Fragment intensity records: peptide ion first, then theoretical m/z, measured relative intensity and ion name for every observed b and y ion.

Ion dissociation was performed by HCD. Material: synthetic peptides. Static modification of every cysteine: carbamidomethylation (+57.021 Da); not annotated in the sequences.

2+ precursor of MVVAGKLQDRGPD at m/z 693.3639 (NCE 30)
• mz:231.098 rel_int:0.18 ann:y2
• mz:231.116 rel_int:0.76 ann:b2
• mz:330.185 rel_int:0.32 ann:b3
• mz:401.222 rel_int:0.18 ann:b4
• mz:444.220 rel_int:0.16 ann:y4
• mz:493.257 rel_int:0.19 ann:y9^2
• mz:528.775 rel_int:0.64 ann:y10^2
• mz:578.309 rel_int:1.00 ann:y11^2
• mz:578.319 rel_int:1.00 ann:b11^2
• mz:627.844 rel_int:0.17 ann:y12^2
• mz:687.306 rel_int:0.20 ann:y6
• mz:800.390 rel_int:0.57 ann:y7
• mz:985.506 rel_int:0.53 ann:y9
• mz:1056.543 rel_int:0.54 ann:y10
• mz:1155.612 rel_int:0.44 ann:y11
• mz:1155.630 rel_int:0.44 ann:b11

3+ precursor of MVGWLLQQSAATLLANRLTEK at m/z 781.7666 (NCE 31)
• mz:147.113 rel_int:0.11 ann:y1
• mz:231.116 rel_int:0.35 ann:b2
• mz:288.138 rel_int:0.33 ann:b3
• mz:474.217 rel_int:0.13 ann:b4
• mz:587.301 rel_int:0.15 ann:b5
• mz:694.399 rel_int:0.11 ann:y13^2
• mz:758.428 rel_int:0.41 ann:y14^2
• mz:760.431 rel_int:0.11 ann:y6
• mz:822.457 rel_int:0.66 ann:y15^2
• mz:831.468 rel_int:0.19 ann:y7
• mz:878.999 rel_int:1.00 ann:y16^2
• mz:927.506 rel_int:0.07 ann:b17^2
• mz:935.541 rel_int:0.79 ann:y17^2
• mz:944.552 rel_int:0.13 ann:y8
• mz:1028.581 rel_int:0.15 ann:y18^2
• mz:1057.092 rel_int:0.81 ann:y19^2
• mz:1106.626 rel_int:0.11 ann:y20^2
• mz:1158.684 rel_int:0.10 ann:y10
• mz:1229.721 rel_int:0.12 ann:y11
• mz:1387.790 rel_int:0.10 ann:y13
• mz:1515.849 rel_int:0.06 ann:y14

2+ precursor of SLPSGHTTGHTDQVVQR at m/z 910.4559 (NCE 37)
• mz:175.119 rel_int:0.43 ann:y1
• mz:201.123 rel_int:0.09 ann:b2
• mz:298.176 rel_int:0.03 ann:b3
• mz:303.178 rel_int:0.21 ann:y2
• mz:402.246 rel_int:0.27 ann:y3
• mz:491.757 rel_int:0.03 ann:y8^2
• mz:501.314 rel_int:0.15 ann:y4
• mz:579.289 rel_int:0.06 ann:b6
• mz:596.273 rel_int:0.03 ann:b12^2
• mz:621.315 rel_int:0.09 ann:y11^2
• mz:629.373 rel_int:1.00 ann:y5
• mz:680.336 rel_int:0.08 ann:b7
• mz:689.845 rel_int:0.12 ann:y12^2
• mz:709.837 rel_int:0.08 ann:b14^2
• mz:718.355 rel_int:0.15 ann:y13^2
• mz:744.400 rel_int:0.21 ann:y6
• mz:761.871 rel_int:0.10 ann:y14^2
• mz:810.398 rel_int:0.51 ann:y15^2
• mz:838.405 rel_int:0.06 ann:b9
• mz:845.448 rel_int:0.45 ann:y7
• mz:975.464 rel_int:0.03 ann:b10
• mz:982.506 rel_int:0.36 ann:y8
• mz:1039.528 rel_int:0.58 ann:y9
• mz:1076.512 rel_int:0.04 ann:b11
• mz:1140.576 rel_int:0.79 ann:y10
• mz:1191.539 rel_int:0.04 ann:b12
• mz:1241.623 rel_int:0.73 ann:y11
• mz:1378.682 rel_int:0.07 ann:y12
• mz:1435.704 rel_int:0.08 ann:y13
• mz:1522.736 rel_int:0.09 ann:y14
• mz:1619.788 rel_int:0.09 ann:y15
• mz:1645.793 rel_int:0.03 ann:b16

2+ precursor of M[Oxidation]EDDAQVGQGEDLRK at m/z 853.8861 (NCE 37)
• mz:147.113 rel_int:0.02 ann:y1
• mz:277.085 rel_int:0.21 ann:b2
• mz:303.214 rel_int:0.09 ann:y2
• mz:392.112 rel_int:0.17 ann:b3
• mz:416.298 rel_int:0.69 ann:y3
• mz:501.272 rel_int:0.02 ann:y9^2
• mz:507.139 rel_int:0.28 ann:b4
• mz:531.325 rel_int:0.11 ann:y4
• mz:578.176 rel_int:0.16 ann:b5
• mz:660.367 rel_int:0.03 ann:y5
• mz:706.235 rel_int:0.08 ann:b6
• mz:715.847 rel_int:0.02 ann:y13^2
• mz:717.389 rel_int:0.28 ann:y6
• mz:805.303 rel_int:0.03 ann:b7
• mz:845.448 rel_int:0.10 ann:y7
• mz:902.469 rel_int:1.00 ann:y8
• mz:1001.537 rel_int:0.55 ann:y9
• mz:1129.596 rel_int:0.21 ann:y10
• mz:1200.633 rel_int:0.17 ann:y11
• mz:1315.660 rel_int:0.08 ann:y12
• mz:1430.687 rel_int:0.09 ann:y13

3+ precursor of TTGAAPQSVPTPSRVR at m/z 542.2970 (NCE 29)
• mz:203.103 rel_int:0.11 ann:b2
• mz:260.124 rel_int:0.02 ann:b3
• mz:307.690 rel_int:0.01 ann:y5^2
• mz:331.161 rel_int:0.03 ann:b4
• mz:402.198 rel_int:0.02 ann:b5
• mz:406.741 rel_int:0.02 ann:y7^2
• mz:499.791 rel_int:0.03 ann:y9^2
• mz:563.820 rel_int:0.02 ann:y10^2
• mz:612.346 rel_int:0.68 ann:y11^2
• mz:614.373 rel_int:0.01 ann:y5
• mz:647.865 rel_int:0.19 ann:y12^2
• mz:683.383 rel_int:0.10 ann:y13^2
• mz:711.894 rel_int:1.00 ann:y14^2
• mz:714.342 rel_int:0.01 ann:b8
• mz:762.418 rel_int:0.08 ann:y15^2
• mz:812.474 rel_int:0.04 ann:y7
• mz:998.574 rel_int:0.01 ann:y9

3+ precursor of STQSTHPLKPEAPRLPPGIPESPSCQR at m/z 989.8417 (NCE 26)
• mz:175.119 rel_int:0.04 ann:y1
• mz:614.293 rel_int:0.14 ann:y11^2
• mz:642.284 rel_int:0.37 ann:b6
• mz:734.325 rel_int:0.07 ann:y6
• mz:822.447 rel_int:0.18 ann:b15^2
• mz:845.938 rel_int:0.08 ann:y15^2
• mz:852.421 rel_int:0.05 ann:b8
• mz:881.457 rel_int:0.28 ann:y16^2
• mz:960.420 rel_int:0.06 ann:y8
• mz:980.516 rel_int:0.28 ann:b9
• mz:994.505 rel_int:0.67 ann:y18^2
• mz:1004.552 rel_int:0.05 ann:b19^2
• mz:1058.552 rel_int:0.14 ann:y19^2
• mz:1115.094 rel_int:0.07 ann:y20^2
• mz:1117.600 rel_int:0.08 ann:b21^2
• mz:1163.620 rel_int:1.00 ann:y21^2
• mz:1206.611 rel_int:0.11 ann:b11
• mz:1232.150 rel_int:0.18 ann:y22^2
• mz:1324.631 rel_int:0.07 ann:y12

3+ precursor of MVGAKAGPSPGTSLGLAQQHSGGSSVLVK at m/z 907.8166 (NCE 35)
• mz:147.113 rel_int:0.85 ann:y1
• mz:231.116 rel_int:0.34 ann:b2
• mz:246.181 rel_int:0.58 ann:y2
• mz:288.138 rel_int:1.00 ann:b3
• mz:359.175 rel_int:0.41 ann:b4
• mz:359.265 rel_int:0.42 ann:y3
• mz:558.307 rel_int:0.54 ann:b6
• mz:615.328 rel_int:0.35 ann:b7
• mz:649.347 rel_int:0.16 ann:y13^2
• mz:746.441 rel_int:0.20 ann:y8
• mz:799.413 rel_int:0.33 ann:b9
• mz:833.473 rel_int:0.54 ann:y9
• mz:834.457 rel_int:0.34 ann:y17^2
• mz:953.487 rel_int:0.28 ann:b11
• mz:962.018 rel_int:0.34 ann:y20^2
• mz:970.532 rel_int:0.58 ann:y10
• mz:1082.572 rel_int:0.20 ann:y23^2
• mz:1297.686 rel_int:0.23 ann:y13
• mz:1467.791 rel_int:0.27 ann:y15

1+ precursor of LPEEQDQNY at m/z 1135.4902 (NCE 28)
• mz:182.081 rel_int:0.03 ann:y1
• mz:211.144 rel_int:0.13 ann:b2
• mz:296.124 rel_int:0.07 ann:y2
• mz:340.187 rel_int:0.16 ann:b3
• mz:424.183 rel_int:0.05 ann:y3
• mz:469.229 rel_int:0.29 ann:b4
• mz:539.210 rel_int:0.05 ann:y4
• mz:597.288 rel_int:0.55 ann:b5
• mz:667.268 rel_int:0.18 ann:y5
• mz:712.315 rel_int:1.00 ann:b6
• mz:796.311 rel_int:0.12 ann:y6
• mz:840.373 rel_int:0.58 ann:b7
• mz:954.416 rel_int:0.50 ann:b8
• mz:1022.406 rel_int:0.52 ann:y8

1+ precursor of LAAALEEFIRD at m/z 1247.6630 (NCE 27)
• mz:290.146 rel_int:0.08 ann:y2
• mz:327.203 rel_int:0.10 ann:b4
• mz:440.287 rel_int:0.10 ann:b5
• mz:550.298 rel_int:0.45 ann:y4
• mz:679.341 rel_int:0.66 ann:y5
• mz:698.372 rel_int:0.16 ann:b7
• mz:845.440 rel_int:0.24 ann:b8
• mz:958.524 rel_int:0.14 ann:b9
• mz:1063.542 rel_int:0.13 ann:y9
• mz:1114.625 rel_int:1.00 ann:b10

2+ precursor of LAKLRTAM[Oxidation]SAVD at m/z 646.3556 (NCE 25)
• mz:134.045 rel_int:0.02 ann:y1
• mz:185.128 rel_int:0.05 ann:b2
• mz:233.113 rel_int:0.13 ann:y2
• mz:313.223 rel_int:0.02 ann:b3
• mz:391.182 rel_int:0.02 ann:y4
• mz:426.307 rel_int:0.02 ann:b4
• mz:451.268 rel_int:0.04 ann:b8^2
• mz:494.784 rel_int:0.07 ann:b9^2
• mz:530.303 rel_int:0.71 ann:b10^2
• mz:554.295 rel_int:0.10 ann:y10^2
• mz:579.837 rel_int:1.00 ann:b11^2
• mz:582.409 rel_int:0.03 ann:b5
• mz:589.814 rel_int:0.07 ann:y11^2
• mz:754.493 rel_int:0.02 ann:b7
• mz:866.404 rel_int:0.03 ann:y8
• mz:901.529 rel_int:0.05 ann:b8
• mz:979.488 rel_int:0.05 ann:y9
• mz:1059.598 rel_int:0.11 ann:b10
• mz:1107.583 rel_int:0.03 ann:y10